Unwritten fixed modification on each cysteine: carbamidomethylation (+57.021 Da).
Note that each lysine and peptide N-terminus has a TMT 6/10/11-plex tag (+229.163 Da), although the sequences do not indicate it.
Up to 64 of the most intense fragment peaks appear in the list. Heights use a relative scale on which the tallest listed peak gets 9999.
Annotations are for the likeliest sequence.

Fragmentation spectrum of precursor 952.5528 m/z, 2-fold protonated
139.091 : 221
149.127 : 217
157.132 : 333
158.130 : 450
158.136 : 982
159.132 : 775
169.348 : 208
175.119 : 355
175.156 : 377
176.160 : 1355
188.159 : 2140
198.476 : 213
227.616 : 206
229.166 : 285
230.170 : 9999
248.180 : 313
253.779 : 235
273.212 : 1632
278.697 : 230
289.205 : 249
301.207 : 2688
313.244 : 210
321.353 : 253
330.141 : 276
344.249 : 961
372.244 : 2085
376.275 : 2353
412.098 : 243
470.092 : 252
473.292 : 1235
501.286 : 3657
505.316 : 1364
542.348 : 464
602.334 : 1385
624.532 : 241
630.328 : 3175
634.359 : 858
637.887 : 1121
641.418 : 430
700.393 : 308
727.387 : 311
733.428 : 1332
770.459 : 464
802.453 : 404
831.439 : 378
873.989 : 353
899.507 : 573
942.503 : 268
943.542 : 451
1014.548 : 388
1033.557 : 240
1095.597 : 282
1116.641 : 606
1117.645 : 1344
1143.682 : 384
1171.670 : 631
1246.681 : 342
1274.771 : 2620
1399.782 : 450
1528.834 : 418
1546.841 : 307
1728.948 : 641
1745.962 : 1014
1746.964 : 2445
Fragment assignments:
376.28: y1
505.32: y2
634.36: y3
733.43: y4
1274.77: y7
637.89: y7²⁺
802.45: y10²⁺
301.21: b1
372.24: b2
501.29: b3
630.33: b4
727.39: b5
1171.67: b7
1399.78: b9
700.39: b9²⁺
1528.83: b10
273.21: a1
344.25: a2
473.29: a3
602.33: a4
1143.68: a7
943.54: precursor-H2O²⁺
542.35: PSK internal
641.42: PSKV internal
770.46: PSKVE internal
899.51: PSKVEE internal
230.17: whole tag
Matches: {"AAEEPSKVEEK": "99%"}
Chemical formula: C75[13C]12H145N16[15N]3O27 | Calculated monoisotopic mass: 1903.0871 Da | Precursor error: +2.1 ppm | Share of listed intensity explained: 68% | Cleavages seen: 9 of 10 | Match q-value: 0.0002 | From protein: Myristoylated alanine-rich C-kinase substrate (MARCKS, P29966) | Taxon: Homo sapiens | Order taken from the database: S6-K7

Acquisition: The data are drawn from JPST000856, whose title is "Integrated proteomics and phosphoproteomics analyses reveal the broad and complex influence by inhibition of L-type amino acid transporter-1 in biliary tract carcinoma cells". Species sampled: Homo sapiens. Conditions of this sample: strain: KKU-213; material: biliary tract cancer cells; extract: whole proteome. Proteins were proteolysed with trypsin. Which instrument? Q Exactive.